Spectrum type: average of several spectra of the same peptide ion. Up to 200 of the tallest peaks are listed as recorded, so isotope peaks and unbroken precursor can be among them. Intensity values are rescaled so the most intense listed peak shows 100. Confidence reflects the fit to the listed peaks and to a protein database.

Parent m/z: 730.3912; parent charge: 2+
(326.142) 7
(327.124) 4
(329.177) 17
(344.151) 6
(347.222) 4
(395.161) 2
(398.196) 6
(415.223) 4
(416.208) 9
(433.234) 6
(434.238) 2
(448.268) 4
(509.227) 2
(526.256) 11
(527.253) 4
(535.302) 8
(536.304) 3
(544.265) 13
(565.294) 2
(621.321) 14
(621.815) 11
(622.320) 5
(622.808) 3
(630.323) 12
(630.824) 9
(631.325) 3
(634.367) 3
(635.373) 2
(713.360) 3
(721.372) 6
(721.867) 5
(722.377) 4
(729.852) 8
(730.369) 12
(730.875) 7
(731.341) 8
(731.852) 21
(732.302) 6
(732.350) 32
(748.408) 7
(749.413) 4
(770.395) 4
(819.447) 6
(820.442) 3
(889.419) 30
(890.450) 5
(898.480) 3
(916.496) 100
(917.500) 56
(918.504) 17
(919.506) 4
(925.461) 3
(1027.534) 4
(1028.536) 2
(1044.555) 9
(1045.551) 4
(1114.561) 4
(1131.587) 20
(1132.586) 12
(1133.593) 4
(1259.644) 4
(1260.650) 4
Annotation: 326.14 -> QSQ-H2O internal; 329.18 -> b3+; 344.15 -> QSQ internal; 347.22 -> y3+; 398.20 -> b4-H2O+; 416.21 -> b4+; 448.27 -> y4+; 526.26 -> b5-H2O+; 527.25 -> b5-H2O+ isotope; 535.30 -> y5+; 536.30 -> y5+ isotope; 544.27 -> b5+; 621.32 -> y12-H2O++; 621.82 -> y12-NH3++; 622.32 -> y12-NH3++ isotope; 630.32 -> y12++; 630.82 -> y12++ isotope; 631.33 -> y12++ 2nd isotope; 634.37 -> y6+; 635.37 -> y6+ isotope; 721.37 -> prec-H2O++; 721.87 -> prec-H2O++ isotope; 722.38 -> prec-H2O++ 2nd isotope; 748.41 -> y7+; 749.41 -> y7+ isotope; 819.45 -> y8+; 820.44 -> y8+ isotope; 898.48 -> y9-H2O+; 916.50 -> y9+; 917.50 -> y9+ isotope; 918.50 -> y9+ 2nd isotope; 919.51 -> y9+ 3rd isotope; 925.46 -> b9+; 1027.53 -> y10-NH3+; 1028.54 -> y10-NH3+ isotope; 1044.56 -> y10+; 1045.55 -> y10+ isotope; 1114.56 -> y11-NH3+; 1131.59 -> y11+; 1132.59 -> y11+ isotope; 1133.59 -> y11+ 2nd isotope; 1259.64 -> y12+; 1260.65 -> y12+ isotope
Ranking:
1. SIQSQPANVSTSLK (99%)
Modifications: none
Theoretical neutral mass: 1458.7678 Da
Bonds covered: 10 of 13
Order not shown by the fragments: S1-I2, S12-K14

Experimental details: Organism of origin: Zea mays. Peptides were fragmented with CID.